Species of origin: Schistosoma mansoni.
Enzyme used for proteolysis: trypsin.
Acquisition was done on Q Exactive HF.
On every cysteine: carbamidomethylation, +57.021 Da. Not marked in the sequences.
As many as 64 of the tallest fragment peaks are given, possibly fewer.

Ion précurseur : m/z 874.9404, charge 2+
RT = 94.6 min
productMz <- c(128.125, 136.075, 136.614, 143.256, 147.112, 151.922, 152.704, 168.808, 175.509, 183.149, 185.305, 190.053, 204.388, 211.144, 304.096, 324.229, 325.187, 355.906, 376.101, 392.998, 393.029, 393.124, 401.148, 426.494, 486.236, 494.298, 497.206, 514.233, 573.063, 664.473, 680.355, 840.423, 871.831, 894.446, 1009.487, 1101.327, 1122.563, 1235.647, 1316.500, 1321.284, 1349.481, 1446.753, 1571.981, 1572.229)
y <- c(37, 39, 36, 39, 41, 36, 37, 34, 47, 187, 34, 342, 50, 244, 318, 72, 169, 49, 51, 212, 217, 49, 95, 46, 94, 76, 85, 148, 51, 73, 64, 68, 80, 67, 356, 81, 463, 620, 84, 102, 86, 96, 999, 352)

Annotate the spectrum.
* 147.11 = y(1)
* 494.30 = y(4)
* 680.36 = y(6)
* 894.45 = y(8)
* 1009.49 = y(9)
* 1122.56 = y(10)
* 1235.65 = y(11)
* 190.05 = b(1)
* 304.10 = b(2)
* 401.15 = b(3)
* 514.23 = b(4)
* 497.21 = b(4)-NH3
* 486.24 = a(4)
* 183.15 = int PI-CO
* 211.14 = int PI
* 324.23 = int PII
* 325.19 = int NPI

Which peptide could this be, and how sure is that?
[Acetyl]-M[Oxidation]NPIIIDDVADSLFK
Probability correct: 0.99
Lower-ranked matches: none found

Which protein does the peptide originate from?
Trimeric intracellular cation channel type B (A0A3Q0KD79), residues 1 to 15 (not unique: other genes encoding it, 2).

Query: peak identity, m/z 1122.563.
m/z 1122.563 is labelled y(10), which refers to the last 10 residues (IDDVADSLFK), charge 1+.

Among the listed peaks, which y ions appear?
y1, y4, y6, y8, y9, y10 and y11.

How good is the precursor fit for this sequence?
Computed m/z 874.9424, giving -2.3 ppm error.